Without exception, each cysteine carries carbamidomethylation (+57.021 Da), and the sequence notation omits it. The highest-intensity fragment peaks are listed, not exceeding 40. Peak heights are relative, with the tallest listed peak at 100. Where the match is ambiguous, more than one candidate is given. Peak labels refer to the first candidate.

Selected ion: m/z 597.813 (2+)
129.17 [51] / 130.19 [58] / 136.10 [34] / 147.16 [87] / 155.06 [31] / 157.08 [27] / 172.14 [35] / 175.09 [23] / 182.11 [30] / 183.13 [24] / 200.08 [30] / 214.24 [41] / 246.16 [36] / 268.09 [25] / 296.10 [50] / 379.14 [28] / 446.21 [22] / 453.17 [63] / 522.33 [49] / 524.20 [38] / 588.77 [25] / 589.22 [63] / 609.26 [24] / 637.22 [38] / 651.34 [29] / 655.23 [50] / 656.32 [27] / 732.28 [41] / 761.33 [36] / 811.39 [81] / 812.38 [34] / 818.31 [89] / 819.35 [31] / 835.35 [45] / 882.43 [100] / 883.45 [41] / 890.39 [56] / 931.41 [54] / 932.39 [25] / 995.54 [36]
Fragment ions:
y1-H2O+: 129.17
imm(Y): 136.10
y1+: 147.16
a2+: 172.14
b2-H2O+: 182.11
b2+: 200.08
y2+: 246.16
y4+: 522.33
parent-H2O++: 588.77
y5+: 651.34
b6-H2O+: 655.23
b6-H2O+ 13C: 656.32
y6+: 811.39
y6+ 13C: 812.38
b7-H2O+: 818.31
b7-H2O+ 13C: 819.35
y7+: 882.43
y7+ 13C: 883.45
b8-H2O+: 931.41
y8+: 995.54
Leading candidate: QALACEYLVK, confident, 99%
Calculated monoisotopic mass: 1193.6114 Da
Protein match: Adenosylhomocysteinase (ahcY, Q111K6)
Neutral mass: 1193.611 Da
Termini: one end was not made by the enzyme

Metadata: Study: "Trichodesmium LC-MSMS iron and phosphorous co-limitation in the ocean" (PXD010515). Organism: Trichodesmium erythraeum IMS101. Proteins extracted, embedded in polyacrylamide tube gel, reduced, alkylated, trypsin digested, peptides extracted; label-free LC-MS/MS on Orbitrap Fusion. Experimental condition: strain: IMS101. Protease used: trypsin. What were the spectra measured on? Orbitrap Fusion. MS2 resolution: low (0.5 m/z tolerance).